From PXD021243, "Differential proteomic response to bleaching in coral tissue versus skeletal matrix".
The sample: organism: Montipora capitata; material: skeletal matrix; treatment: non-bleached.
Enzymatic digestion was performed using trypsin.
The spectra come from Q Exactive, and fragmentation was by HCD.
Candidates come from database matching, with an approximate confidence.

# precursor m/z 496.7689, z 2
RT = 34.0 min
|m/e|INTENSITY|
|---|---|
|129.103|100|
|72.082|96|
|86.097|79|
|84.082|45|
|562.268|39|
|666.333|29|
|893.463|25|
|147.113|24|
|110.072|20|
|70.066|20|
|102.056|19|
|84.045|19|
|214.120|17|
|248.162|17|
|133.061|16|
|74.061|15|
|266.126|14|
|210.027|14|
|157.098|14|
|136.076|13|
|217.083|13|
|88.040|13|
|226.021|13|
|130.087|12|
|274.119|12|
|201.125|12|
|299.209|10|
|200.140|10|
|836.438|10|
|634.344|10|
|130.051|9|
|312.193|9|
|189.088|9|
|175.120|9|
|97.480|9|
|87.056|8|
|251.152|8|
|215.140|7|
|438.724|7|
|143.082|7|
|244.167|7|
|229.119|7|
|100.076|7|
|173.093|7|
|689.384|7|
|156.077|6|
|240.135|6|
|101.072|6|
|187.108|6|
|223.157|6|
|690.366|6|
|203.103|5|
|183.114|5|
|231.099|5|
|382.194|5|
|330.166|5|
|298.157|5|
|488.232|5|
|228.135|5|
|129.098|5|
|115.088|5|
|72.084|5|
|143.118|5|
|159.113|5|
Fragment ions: y1 (147.113); y2 (248.162); y6 (666.333); y8 (836.438); y9 (893.463); b2 (157.098); b3 (214.120); y1-NH3 (130.087); y9-NH3(2+) (438.724); a2 (129.103); int. LS-H2O (183.114); int. ST (189.088); int. LS (201.125); int. TT (203.103); int. GGL (228.135); int. TE (231.099); imm(V) (72.082); imm(T) (74.061); imm(E-H2O) (84.045); imm(K-NH3) (84.082); imm(L/I) (86.097); imm(E) (102.056)
Matches:
  VGGLSTETTK	almost certain
PTMs: none | Calculated mass: 991.5186 Da | Explained intensity: 59% | Observed mass: 991.523 Da | Termini: one end was not made by the enzyme | Residues the ladder does not order: S5-T8